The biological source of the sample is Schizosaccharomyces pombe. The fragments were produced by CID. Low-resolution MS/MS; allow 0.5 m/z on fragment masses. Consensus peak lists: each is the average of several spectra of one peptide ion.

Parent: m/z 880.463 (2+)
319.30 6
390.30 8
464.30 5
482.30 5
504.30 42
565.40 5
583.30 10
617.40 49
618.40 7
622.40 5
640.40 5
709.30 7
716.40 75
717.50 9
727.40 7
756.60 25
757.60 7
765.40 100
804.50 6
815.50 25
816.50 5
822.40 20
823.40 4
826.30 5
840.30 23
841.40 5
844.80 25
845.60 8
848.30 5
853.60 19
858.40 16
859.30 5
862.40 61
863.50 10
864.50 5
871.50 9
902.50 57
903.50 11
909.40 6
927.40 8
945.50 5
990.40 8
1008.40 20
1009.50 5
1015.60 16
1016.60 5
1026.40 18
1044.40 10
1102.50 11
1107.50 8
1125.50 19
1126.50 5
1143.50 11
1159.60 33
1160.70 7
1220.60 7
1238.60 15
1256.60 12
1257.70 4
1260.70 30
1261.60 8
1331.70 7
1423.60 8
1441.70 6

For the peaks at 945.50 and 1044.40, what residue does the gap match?
They sit 98.90 apart, and that matches valine (V) (residue mass 99.07).

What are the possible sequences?
- ETPTATGSLSVVINAGSR [high, 99%]

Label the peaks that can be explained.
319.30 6 y3
390.30 8 y4
464.30 5 ?
482.30 5 b5-H2O
504.30 42 y5
565.40 5 ?
583.30 10 b6-H2O
617.40 49 y6
618.40 7 y6 M+1
622.40 5 ?
640.40 5 b7-H2O
709.30 7 ?
716.40 75 y7
717.50 9 y7 M+1
727.40 7 b8-H2O
756.60 25 y16-H2O++
757.60 7 ?
765.40 100 y16++
804.50 6 ?
815.50 25 y8
816.50 5 y8 M+1
822.40 20 ?
823.40 4 ?
826.30 5 ?
840.30 23 ?
841.40 5 ?
844.80 25 ?
845.60 8 ?
848.30 5 ?
853.60 19 ?
858.40 16 b9
859.30 5 b9 M+1
862.40 61 ?
863.50 10 ?
864.50 5 ?
871.50 9 prec-H2O++
902.50 57 y9
903.50 11 y9 M+1
909.40 6 ?
927.40 8 b10-H2O
945.50 5 b10
990.40 8 ?
1008.40 20 ?
1009.50 5 ?
1015.60 16 y10
1016.60 5 ?
1026.40 18 ?
1044.40 10 b11
1102.50 11 y11
1107.50 8 ?
1125.50 19 b12-H2O
1126.50 5 b12-H2O M+1
1143.50 11 b12
1159.60 33 y12
1160.70 7 y12 M+1
1220.60 7 ?
1238.60 15 b13-H2O
1256.60 12 b13
1257.70 4 b13 M+1
1260.70 30 y13
1261.60 8 y13 M+1
1331.70 7 y14
1423.60 8 ?
1441.70 6 b15

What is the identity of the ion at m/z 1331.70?
m/z 1331.70 is labelled y14, which refers to the last 14 residues (ATGSLSVVINAGSR), charge 1+.

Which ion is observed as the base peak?
The peak at m/z 765.40 is assigned to y16++, which represents the last 16 residues (PTATGSLSVVINAGSR), charge 2+.